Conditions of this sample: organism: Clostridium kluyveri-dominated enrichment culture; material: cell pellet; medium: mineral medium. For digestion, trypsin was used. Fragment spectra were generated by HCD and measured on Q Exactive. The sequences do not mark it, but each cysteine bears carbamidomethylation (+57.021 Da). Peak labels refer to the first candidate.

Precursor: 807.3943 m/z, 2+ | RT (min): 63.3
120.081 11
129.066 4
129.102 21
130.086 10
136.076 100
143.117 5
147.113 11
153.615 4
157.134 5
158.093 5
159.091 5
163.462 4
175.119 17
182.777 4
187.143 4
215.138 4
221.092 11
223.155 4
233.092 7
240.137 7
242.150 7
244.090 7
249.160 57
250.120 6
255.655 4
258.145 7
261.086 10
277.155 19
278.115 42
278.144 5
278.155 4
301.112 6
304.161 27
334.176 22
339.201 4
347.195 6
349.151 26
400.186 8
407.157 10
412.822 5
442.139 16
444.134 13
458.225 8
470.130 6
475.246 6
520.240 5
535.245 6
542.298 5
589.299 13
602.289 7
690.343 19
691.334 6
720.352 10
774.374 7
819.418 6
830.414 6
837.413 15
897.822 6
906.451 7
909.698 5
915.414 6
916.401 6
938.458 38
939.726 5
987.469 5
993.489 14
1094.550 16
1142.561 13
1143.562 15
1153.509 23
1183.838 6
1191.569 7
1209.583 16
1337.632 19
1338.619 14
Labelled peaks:
y1 147.113
y3 347.195
y4 475.246
y5 589.299
y6 690.343
y7 837.413
y8 938.458
y10 1094.550
y11 1209.583
y13 1337.632
b2 277.155
b3 334.176
b5 520.240
b13 1338.619
y1-H2O 129.102
y1-NH3 130.086
y2-H2O 258.145
y4-NH3 458.225
y11-H2O 1191.569
a2 249.160
internal GA 129.066
internal YG 221.092
internal GAD 244.090
internal GADG 301.112
internal YGAD 407.157
F immonium 120.081
Y immonium 136.076
Interpretation: IYGADGVTFTNQAEK
Probability: 0.99
Mods: none
Formula: C71H108N18O25
Calculated mass: 1612.7733 Da
Explained intensity: 53%
Backbone bonds with an ion: 12 of 14
Measured neutral mass: 1612.774 Da
Order taken from the database: I1-Y2, G6-V7